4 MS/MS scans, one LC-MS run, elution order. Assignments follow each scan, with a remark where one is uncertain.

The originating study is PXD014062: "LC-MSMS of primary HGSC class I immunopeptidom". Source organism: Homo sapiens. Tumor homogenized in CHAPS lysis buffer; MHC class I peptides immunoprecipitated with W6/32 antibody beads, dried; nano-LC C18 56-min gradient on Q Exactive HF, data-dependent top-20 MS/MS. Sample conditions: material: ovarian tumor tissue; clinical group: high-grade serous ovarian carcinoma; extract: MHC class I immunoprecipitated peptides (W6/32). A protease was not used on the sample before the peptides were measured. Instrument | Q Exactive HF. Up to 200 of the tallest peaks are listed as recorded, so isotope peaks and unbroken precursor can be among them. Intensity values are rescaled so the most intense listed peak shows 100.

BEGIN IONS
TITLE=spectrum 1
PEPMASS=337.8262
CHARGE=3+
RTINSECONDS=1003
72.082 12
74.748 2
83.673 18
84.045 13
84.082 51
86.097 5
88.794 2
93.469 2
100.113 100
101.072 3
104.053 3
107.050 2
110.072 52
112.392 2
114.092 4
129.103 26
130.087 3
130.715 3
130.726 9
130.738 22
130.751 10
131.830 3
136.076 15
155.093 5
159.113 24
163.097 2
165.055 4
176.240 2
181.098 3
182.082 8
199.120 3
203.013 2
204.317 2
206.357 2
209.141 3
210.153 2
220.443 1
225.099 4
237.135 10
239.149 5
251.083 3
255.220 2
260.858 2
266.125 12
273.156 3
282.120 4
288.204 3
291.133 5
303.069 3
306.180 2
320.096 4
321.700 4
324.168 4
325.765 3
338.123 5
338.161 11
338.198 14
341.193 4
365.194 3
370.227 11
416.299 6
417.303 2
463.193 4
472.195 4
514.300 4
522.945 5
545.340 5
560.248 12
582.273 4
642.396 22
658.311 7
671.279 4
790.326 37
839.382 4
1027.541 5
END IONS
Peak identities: no ion series assigned
Potential peptides: not identified

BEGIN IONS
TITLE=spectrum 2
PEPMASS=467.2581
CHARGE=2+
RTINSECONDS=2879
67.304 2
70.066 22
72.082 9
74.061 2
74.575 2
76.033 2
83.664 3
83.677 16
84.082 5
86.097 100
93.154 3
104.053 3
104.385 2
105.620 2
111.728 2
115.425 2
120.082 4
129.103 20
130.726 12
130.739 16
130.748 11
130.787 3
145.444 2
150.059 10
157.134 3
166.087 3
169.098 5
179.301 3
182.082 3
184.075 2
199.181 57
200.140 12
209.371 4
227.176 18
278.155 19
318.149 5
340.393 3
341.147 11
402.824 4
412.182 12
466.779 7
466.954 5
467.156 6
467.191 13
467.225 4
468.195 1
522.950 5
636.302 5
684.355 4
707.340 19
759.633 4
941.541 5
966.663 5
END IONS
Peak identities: 150.059 y1; 278.155 y2; 636.302 y6; 707.340 y7; 227.176 b2; 199.181 a2; 200.140 int AK; 74.061 immonium T; 84.082 immonium K-NH3; 86.097 immonium L/I; 104.053 immonium M
Potential peptides:
  ILADATAKM [0.70]
  anything else [0.30]

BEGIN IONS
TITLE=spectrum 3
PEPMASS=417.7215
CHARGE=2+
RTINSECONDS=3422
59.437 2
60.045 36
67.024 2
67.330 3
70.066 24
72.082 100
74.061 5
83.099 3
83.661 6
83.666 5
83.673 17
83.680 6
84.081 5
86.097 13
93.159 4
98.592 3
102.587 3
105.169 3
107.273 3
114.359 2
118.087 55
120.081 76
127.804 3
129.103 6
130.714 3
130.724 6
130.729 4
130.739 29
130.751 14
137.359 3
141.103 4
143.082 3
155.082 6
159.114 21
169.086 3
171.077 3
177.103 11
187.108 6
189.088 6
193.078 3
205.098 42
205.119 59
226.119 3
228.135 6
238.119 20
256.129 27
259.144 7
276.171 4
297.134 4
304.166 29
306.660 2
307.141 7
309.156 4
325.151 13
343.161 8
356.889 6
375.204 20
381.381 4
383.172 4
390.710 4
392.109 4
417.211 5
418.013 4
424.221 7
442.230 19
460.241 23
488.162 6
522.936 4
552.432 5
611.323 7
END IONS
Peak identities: 118.087 y1; 205.119 y2; 460.241 y5; 205.098 b2; 304.166 b3; 375.204 b4; 187.108 y2-H2O; 442.230 y5-H2O; 177.103 a2; 276.171 a3; 155.082 int PG; 171.077 int TS-H2O; 189.088 int TS; 226.119 int APG; 228.135 int GVA; 238.119 int PGT-H2O; 256.129 int PGT; 343.161 int PGTS; 60.045 immonium S; 70.066 immonium P; 72.082 immonium V; 74.061 immonium T; 120.081 immonium F
Potential peptides:
  FGVAPGTSV [0.80]
  anything else [0.20]

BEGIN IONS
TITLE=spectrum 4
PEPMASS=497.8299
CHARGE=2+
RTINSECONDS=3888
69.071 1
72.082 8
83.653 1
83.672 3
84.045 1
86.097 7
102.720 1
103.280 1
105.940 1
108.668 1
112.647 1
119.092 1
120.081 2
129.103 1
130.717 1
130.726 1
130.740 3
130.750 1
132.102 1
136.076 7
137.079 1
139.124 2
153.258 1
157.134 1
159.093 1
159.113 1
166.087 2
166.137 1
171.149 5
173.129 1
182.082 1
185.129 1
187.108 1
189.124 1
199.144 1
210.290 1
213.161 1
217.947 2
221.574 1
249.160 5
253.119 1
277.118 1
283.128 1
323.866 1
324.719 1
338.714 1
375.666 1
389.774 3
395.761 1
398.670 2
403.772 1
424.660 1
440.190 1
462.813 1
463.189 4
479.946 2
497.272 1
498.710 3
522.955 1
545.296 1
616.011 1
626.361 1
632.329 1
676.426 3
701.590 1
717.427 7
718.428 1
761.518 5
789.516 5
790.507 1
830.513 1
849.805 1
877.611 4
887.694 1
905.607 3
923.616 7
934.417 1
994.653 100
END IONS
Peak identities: 132.102 y1; 189.124 y2; 923.616 y8; 185.129 b2; 403.772 b7 2+; 789.516 b7-NH3; 157.134 a2; 994.653 precursor; 72.082 immonium V; 86.097 immonium L/I
Potential peptides:
  ALPRRLVGL [0.40]
  anything else [0.60]